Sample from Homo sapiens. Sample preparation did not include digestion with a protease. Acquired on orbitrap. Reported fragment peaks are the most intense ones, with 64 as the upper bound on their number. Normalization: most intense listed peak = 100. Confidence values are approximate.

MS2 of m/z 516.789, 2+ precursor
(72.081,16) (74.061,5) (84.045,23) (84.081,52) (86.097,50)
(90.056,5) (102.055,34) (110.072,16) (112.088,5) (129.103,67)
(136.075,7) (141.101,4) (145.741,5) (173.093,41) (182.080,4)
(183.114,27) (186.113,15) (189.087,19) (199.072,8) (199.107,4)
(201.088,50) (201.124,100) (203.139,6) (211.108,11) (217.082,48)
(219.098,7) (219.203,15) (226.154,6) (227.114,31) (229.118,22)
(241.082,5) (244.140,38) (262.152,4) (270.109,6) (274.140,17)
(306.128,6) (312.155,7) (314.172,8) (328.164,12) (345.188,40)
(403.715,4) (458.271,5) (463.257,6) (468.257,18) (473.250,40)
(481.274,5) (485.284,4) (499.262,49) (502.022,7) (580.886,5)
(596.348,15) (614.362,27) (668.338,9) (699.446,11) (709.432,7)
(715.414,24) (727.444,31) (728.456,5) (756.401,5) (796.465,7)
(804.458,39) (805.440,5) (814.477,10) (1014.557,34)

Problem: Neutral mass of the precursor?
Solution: Multiplying (m/z − 1.00728) by 2 gives a neutral mass of 1031.563 Da.

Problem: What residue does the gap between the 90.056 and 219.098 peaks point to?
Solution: Observed 129.042, residue mass 129.043, matched to glutamate (E).

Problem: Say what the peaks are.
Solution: y1+ +A at 90.056; y2+ +E at 219.098; y3+ +S at 306.128; y7+ at 804.458; b2+ +EV at 229.118; b5+ +TRK at 614.362; b6+ +L at 727.444; b7+ +S at 814.477; y2-H2O+ at 201.088; b2-H2O+ at 211.108; b3-H2O+ at 312.155; b4-H2O+ at 468.257; b5-H2O+ at 596.348; b6-H2O+ at 709.432; b7-H2O+ at 796.465; b8-H2O++ at 463.257; a1+ at 102.055; a2+ at 201.124; a6+ at 699.446; imm. V at 72.081; imm. T at 74.061; imm. E-H2O at 84.045; imm. K-NH3 at 84.081; imm. L/I at 86.097; imm. R-NH3 at 112.088

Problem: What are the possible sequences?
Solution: EVTRKLSEA [near certain, 99%]